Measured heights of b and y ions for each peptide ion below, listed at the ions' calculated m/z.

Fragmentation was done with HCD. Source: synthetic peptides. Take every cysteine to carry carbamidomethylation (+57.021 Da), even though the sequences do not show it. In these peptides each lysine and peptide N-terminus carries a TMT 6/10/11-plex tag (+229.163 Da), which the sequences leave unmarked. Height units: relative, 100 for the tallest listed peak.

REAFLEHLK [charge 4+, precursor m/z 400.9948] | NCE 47
* (193.639, 15) (b1++)
* (258.161, 34) (b2++)
* (293.679, 41) (b3++)
* (313.713, 4) (y3++)
* (367.213, 43) (b4++)
* (376.276, 100) (y1)
* (386.271, 11) (b1)
* (423.755, 14) (b5++)
* (488.277, 9) (b6++)
* (489.360, 38) (y2)
* (515.314, 5) (b2)
* (586.351, 11) (b3)
* (626.419, 2) (y3)
* (733.419, 16) (b4)
* (846.503, 4) (b5)
* (975.546, 2) (b6)

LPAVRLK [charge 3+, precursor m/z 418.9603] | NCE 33
* (343.254, 62) (b1)
* (376.276, 62) (y1)
* (383.760, 50) (b5++)
* (456.813, 100) (y6++)
* (489.360, 62) (y2)
* (511.344, 75) (b3)
* (610.413, 12) (b4)

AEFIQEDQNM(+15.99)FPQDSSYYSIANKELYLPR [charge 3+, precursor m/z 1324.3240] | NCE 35
* (175.119, 20) (y1)
* (272.172, 47) (y2)
* (301.207, 27) (b1)
* (385.256, 30) (y3)
* (430.250, 65) (b2)
* (548.319, 18) (y4)
* (574.355, 7) (y7++)
* (577.318, 98) (b3)
* (631.377, 12) (y8++)
* (661.403, 31) (y5)
* (666.896, 10) (y9++)
* (690.402, 100) (b4)
* (723.438, 10) (y10++)
* (766.954, 18) (y11++)
* (790.446, 23) (y6)
* (818.461, 83) (b5)
* (848.485, 14) (y12++)
* (930.017, 11) (y13++)
* (947.504, 51) (b6)
* (973.533, 16) (y14++)
* (1017.049, 83) (y15++)
* (1062.531, 100) (b7)
* (1074.562, 8) (y16++)
* (1147.704, 11) (y7)
* (1187.118, 67) (y18++)
* (1190.589, 34) (b8)
* (1260.652, 51) (y19++)
* (1304.632, 34) (b9)
* (1332.784, 34) (y9)
* (1445.868, 11) (y10)
* (1451.667, 11) (b10)
* (1532.900, 20) (y11)
* (1598.736, 8) (b11)
* (1695.963, 9) (y12)

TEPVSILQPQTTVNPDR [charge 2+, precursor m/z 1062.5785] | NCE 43
* (175.119, 88) (y1)
* (331.218, 100) (b1)
* (387.199, 23) (y3)
* (460.260, 85) (b2)
* (501.242, 9) (y4)
* (557.313, 22) (b3)
* (600.310, 8) (y5)
* (656.382, 25) (b4)
* (701.358, 7) (y6)
* (743.414, 49) (b5)
* (802.405, 6) (y7)
* (856.498, 26) (b6)
* (969.582, 14) (b7)
* (1027.517, 26) (y9)
* (1097.640, 12) (b8)
* (1155.575, 5) (y10)
* (1268.659, 9) (y11)
* (1468.775, 6) (y13)
* (1664.897, 9) (y15)

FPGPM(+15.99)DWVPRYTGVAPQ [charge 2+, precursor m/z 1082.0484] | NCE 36
* (147.076, 12) (y1)
* (244.129, 69) (y2)
* (315.166, 11) (y3)
* (377.239, 100) (b1)
* (474.291, 5) (b2)
* (531.313, 10) (b3)
* (775.401, 1) (b5)
* (875.435, 2) (b13++)
* (890.428, 4) (b6)
* (891.468, 2) (y8)
* (893.933, 2) (y16++)
* (960.487, 2) (b15++)
* (988.521, 22) (y9)
* (1076.507, 1) (b7)
* (1087.589, 6) (y10)
* (1175.576, 3) (b8)
* (1273.669, 36) (y11)
* (1388.696, 4) (y12)
* (1786.858, 1) (y16)

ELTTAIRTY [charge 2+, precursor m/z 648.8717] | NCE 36
* (182.081, 40) (y1)
* (283.129, 16) (y2)
* (359.213, 41) (b1)
* (439.230, 7) (y3)
* (472.297, 20) (b2)
* (507.811, 50) (b7++)
* (552.314, 6) (y4)
* (573.345, 26) (b3)
* (623.351, 8) (y5)
* (674.392, 48) (b4)
* (724.399, 14) (y6)
* (745.429, 100) (b5)
* (825.446, 24) (y7)
* (858.513, 41) (b6)
* (938.531, 47) (y8)

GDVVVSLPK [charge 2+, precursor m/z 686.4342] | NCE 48
* (287.192, 6) (b1)
* (376.276, 12) (y1)
* (402.219, 100) (b2)
* (473.328, 43) (y2)
* (501.287, 50) (b3)
* (586.413, 2) (y3)
* (600.355, 42) (b4)
* (673.445, 4) (y4)
* (699.424, 16) (b5)
* (772.513, 1) (y5)
* (786.456, 10) (b6)

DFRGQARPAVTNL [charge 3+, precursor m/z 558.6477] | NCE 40
* (132.102, 11) (y1)
* (246.145, 8) (y2)
* (324.687, 15) (b3++)
* (345.197, 100) (b1)
* (347.193, 2) (y3)
* (353.198, 2) (b4++)
* (417.227, 6) (b5++)
* (452.746, 6) (b6++)
* (485.277, 2) (y9++)
* (492.266, 7) (b2)
* (530.796, 4) (b7++)
* (579.323, 3) (b8++)
* (614.351, 3) (y6)
* (614.841, 5) (b9++)
* (648.367, 3) (b3)
* (664.375, 3) (b10++)
* (665.373, 53) (y12++)
* (705.388, 2) (b4)
* (714.899, 4) (b11++)
* (771.921, 4) (b12++)
* (841.489, 2) (y8)
* (904.484, 1) (b6)
* (969.548, 1) (y9)
* (1026.569, 11) (y10)